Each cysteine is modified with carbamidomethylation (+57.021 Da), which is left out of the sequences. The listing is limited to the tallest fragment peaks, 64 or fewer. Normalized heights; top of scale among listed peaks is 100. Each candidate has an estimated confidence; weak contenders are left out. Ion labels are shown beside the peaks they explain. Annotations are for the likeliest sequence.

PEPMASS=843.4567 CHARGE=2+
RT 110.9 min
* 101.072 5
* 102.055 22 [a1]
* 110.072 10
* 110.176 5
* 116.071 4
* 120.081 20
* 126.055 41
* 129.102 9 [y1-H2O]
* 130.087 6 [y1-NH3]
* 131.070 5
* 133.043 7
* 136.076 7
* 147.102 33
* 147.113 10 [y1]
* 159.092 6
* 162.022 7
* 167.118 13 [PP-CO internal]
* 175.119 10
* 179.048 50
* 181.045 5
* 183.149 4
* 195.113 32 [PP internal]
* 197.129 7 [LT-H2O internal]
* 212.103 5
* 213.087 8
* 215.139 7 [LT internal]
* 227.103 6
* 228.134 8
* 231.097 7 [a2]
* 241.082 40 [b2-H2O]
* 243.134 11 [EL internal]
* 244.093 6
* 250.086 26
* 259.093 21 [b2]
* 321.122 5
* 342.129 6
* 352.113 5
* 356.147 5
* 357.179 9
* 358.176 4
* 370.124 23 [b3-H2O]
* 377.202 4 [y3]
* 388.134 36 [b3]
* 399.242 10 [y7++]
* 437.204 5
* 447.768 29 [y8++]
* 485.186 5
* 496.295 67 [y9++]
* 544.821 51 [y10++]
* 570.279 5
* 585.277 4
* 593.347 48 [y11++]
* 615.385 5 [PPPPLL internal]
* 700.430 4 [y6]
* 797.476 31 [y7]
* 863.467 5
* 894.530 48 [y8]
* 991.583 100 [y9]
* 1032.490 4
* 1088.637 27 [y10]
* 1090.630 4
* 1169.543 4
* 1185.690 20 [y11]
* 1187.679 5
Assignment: EEELPPPPPPLLTEK, very high
Mods: none | Formula: C78H124N16O25 | Protein match: Dynein axonemal intermediate chain 4 (BOP5, Q5XPS1) | Taxon: Chlamydomonas reinhardtii | Precursor neutral mass: 1684.899 Da

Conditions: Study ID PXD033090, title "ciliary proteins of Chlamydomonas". The sample is from Chlamydomonas reinhardtii. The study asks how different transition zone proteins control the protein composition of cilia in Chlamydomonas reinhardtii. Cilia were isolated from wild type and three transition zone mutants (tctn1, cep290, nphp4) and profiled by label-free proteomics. Conditions of this sample: strain: 21gr (CC-1690, mt+); genotype: wild type; material: cilia. Proteins were subjected to digestion with trypsin. MS2 spectra: HCD, acquired on Q Exactive HF.